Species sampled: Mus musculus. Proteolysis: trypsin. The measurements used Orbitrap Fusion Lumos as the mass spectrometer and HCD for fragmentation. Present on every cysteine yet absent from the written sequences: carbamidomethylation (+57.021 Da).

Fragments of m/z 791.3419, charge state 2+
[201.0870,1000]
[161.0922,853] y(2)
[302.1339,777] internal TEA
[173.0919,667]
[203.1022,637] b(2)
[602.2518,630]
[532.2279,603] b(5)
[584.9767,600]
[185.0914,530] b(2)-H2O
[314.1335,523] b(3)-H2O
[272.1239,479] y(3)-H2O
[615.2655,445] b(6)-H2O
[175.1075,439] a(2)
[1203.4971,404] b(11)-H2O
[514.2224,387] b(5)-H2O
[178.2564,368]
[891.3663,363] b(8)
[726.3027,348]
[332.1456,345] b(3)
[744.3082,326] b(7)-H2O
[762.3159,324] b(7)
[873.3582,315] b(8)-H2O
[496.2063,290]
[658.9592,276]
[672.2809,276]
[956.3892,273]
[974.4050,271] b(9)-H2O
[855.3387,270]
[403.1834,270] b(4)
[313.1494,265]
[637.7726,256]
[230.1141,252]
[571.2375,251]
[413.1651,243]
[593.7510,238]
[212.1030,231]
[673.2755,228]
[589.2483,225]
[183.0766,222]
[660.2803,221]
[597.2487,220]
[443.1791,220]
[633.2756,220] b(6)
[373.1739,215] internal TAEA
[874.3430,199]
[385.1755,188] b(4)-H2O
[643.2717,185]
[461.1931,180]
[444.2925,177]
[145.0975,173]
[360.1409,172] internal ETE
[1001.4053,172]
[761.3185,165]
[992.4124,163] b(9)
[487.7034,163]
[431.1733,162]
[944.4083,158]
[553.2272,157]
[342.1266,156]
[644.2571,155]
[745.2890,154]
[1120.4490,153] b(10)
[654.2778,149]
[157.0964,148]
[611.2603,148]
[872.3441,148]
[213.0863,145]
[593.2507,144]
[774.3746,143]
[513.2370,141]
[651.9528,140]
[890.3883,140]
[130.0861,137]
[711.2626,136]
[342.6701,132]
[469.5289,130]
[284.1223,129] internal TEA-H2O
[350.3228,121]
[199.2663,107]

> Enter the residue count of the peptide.
It contains 15 residues.

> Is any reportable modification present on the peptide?
Nope.

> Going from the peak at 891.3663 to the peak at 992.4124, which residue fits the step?
The difference is 101.0461, which corresponds to threonine (T), residue mass 101.0477.

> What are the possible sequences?
TTEAETEETQTAEAA
ID confidence: 99%
Other contenders: nothing close